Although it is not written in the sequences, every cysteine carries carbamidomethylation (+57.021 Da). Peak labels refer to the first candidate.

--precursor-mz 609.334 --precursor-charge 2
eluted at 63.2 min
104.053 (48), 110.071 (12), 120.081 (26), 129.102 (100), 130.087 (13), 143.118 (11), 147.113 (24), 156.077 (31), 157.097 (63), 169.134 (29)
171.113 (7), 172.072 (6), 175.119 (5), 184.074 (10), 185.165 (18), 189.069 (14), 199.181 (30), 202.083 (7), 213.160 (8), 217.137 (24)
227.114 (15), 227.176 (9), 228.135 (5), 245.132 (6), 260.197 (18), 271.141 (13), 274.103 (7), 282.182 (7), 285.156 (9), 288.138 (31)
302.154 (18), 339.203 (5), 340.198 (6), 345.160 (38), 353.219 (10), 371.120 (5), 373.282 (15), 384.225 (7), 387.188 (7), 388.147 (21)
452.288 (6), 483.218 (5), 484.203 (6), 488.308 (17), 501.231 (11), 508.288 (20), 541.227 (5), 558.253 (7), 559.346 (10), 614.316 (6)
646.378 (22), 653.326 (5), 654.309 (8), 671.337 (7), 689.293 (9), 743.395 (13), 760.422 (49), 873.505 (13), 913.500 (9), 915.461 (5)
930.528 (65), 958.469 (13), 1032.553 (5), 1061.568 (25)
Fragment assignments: y1 (147.11), y2 (260.20), y3 (373.28), y4 (488.31), y5 (559.35), y6 (646.38), y7 (760.42), y8 (873.51), y9 (930.53), y10 (1061.57), b1 (157.10), b2 (288.14), b3 (345.16), b9 (958.47), y1-NH3 (130.09), y7-NH3 (743.40), y9-NH3 (913.50), a1 (129.10), int. GL-CO (143.12), int. GL (171.11), int. NS-H2O (184.07), int. MG (189.07), int. LL-CO (199.18), int. NS (202.08), int. LL (227.18), int. LN (228.14), int. SAD (274.10), int. GLN (285.16), int. MGL (302.15), int. SADL (387.19), int. NSAD (388.15), imm(M) (104.05)
Best hit: [+43.0058]-LMGLNSADLLK, probability 99%
Mods: carbamylation on the N-terminus
Molecular formula: C52H92N14O17S
Calculated mass: 1216.6486 Da
Intensity explained: 69%
Neutral mass: 1216.653 Da
Residues the ladder does not order: none

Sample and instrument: The biological source of the sample is Homo sapiens. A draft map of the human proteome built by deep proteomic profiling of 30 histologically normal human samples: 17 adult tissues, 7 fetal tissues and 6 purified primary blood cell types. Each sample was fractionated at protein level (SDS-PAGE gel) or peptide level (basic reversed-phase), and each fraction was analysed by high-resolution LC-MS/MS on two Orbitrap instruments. The experiment used HCD for fragmentation.